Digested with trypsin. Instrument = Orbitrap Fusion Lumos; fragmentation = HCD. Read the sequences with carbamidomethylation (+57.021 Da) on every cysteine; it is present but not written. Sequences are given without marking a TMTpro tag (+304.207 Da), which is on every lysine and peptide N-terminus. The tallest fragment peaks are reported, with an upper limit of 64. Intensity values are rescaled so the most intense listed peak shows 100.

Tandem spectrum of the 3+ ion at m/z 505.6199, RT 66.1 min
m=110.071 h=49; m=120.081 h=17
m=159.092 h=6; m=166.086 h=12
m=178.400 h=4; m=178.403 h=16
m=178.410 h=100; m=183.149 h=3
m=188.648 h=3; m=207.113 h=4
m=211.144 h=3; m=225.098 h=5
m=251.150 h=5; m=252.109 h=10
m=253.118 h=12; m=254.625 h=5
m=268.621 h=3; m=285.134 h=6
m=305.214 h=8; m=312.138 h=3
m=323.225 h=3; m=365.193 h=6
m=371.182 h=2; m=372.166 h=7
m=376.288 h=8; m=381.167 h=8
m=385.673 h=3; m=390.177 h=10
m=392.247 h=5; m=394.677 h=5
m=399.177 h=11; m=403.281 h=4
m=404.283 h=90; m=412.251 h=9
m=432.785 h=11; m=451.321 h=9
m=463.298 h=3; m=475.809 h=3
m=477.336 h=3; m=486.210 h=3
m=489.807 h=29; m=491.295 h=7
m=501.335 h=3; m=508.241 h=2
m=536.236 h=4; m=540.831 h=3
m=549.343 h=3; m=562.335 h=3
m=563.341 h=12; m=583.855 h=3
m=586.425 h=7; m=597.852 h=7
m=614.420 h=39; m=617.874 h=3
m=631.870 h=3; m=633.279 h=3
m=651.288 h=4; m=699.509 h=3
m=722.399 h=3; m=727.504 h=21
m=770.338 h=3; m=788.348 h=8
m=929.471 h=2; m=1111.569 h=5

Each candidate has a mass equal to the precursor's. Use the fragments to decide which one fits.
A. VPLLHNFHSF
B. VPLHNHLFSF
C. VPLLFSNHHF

Best fit: A
The number of matched b and y ions is 15 for A, 7 for B and 8 for C.

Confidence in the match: 99%
Peaks accounted for:
m/z 110.071: immonium H
m/z 120.081: immonium F
m/z 166.086: y1
m/z 183.149: PL-CO internal
m/z 211.144: PL internal
m/z 225.098: HS internal
m/z 251.150: LH internal
m/z 252.109: HN internal
m/z 253.118: y2
m/z 285.134: FH internal
m/z 305.214: tag ion
m/z 365.193: LHN internal
m/z 372.166: y3-H2O
m/z 376.288: a1
m/z 385.673: y6-H2O 2+
m/z 390.177: y3
m/z 394.677: y6 2+
m/z 399.177: HNF internal
m/z 404.283: b1
m/z 432.785: b5 2+
m/z 486.210: NFHS internal
m/z 489.807: b6 2+
m/z 501.335: b2
m/z 536.236: HNFH internal
m/z 563.341: b7 2+
m/z 586.425: a3
m/z 614.420: b3
m/z 631.870: b8 2+
m/z 633.279: y5-H2O
m/z 651.288: y5
m/z 699.509: a4
m/z 722.399: PLLHNF internal
m/z 727.504: b4
m/z 770.338: y6-H2O
m/z 788.348: y6
m/z 1111.569: y9